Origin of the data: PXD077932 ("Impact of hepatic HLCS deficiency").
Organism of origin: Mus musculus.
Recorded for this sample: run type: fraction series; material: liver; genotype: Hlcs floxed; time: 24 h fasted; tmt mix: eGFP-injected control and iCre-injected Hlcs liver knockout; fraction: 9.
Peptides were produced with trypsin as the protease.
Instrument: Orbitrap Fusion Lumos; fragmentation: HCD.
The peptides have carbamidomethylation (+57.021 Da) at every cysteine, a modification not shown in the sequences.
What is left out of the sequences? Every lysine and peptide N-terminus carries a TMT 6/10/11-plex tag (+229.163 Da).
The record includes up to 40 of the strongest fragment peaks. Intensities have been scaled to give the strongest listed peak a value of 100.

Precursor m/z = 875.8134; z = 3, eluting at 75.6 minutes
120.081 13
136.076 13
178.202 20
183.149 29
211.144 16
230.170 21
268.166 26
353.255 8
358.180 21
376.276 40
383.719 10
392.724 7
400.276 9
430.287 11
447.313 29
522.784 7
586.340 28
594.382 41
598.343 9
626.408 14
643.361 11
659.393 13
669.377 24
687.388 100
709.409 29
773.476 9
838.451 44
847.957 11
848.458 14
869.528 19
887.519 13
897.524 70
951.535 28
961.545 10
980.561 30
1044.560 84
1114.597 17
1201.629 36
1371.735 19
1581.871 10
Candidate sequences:
* GIGETPIM[Oxidation]PLGISYIEDFAK, probability 0.99
Mods: oxidation on M8
Elemental formula: C115[13C]8H195N23[15N]2O35S
Calculated monoisotopic mass: 2624.4177 Da
Precursor mass error: +0.2 ppm
Matched intensity: 85%
Order taken from the database: G1-I2, G3-E4, P6-I7, P9-L10, G11-I12
What each peak is:
120.081 13 Imm-F
136.076 13 Imm-Y
178.202 20 ?
183.149 29 int PI-CO
211.144 16 int PI
230.170 21 whole tag
268.166 26 int PLG
353.255 8 ?
358.180 21 int PIM[Oxidation]
376.276 40 y1
383.719 10 ?
392.724 7 ?
400.276 9 b2
430.287 11 y2-NH3
447.313 29 y2
522.784 7 ?
586.340 28 b4
594.382 41 y3
598.343 9 ?
626.408 14 ?
643.361 11 ?
659.393 13 a5
669.377 24 b5-H2O
687.388 100 b5
709.409 29 y4
773.476 9 ?
838.451 44 y5
847.957 11 ?
848.458 14 ?
869.528 19 a7
887.519 13 ?
897.524 70 b7
951.535 28 y6
961.545 10 ?
980.561 30 b8-CH4SO
1044.560 84 b8
1114.597 17 y7
1201.629 36 y8
1371.735 19 y10
1581.871 10 y12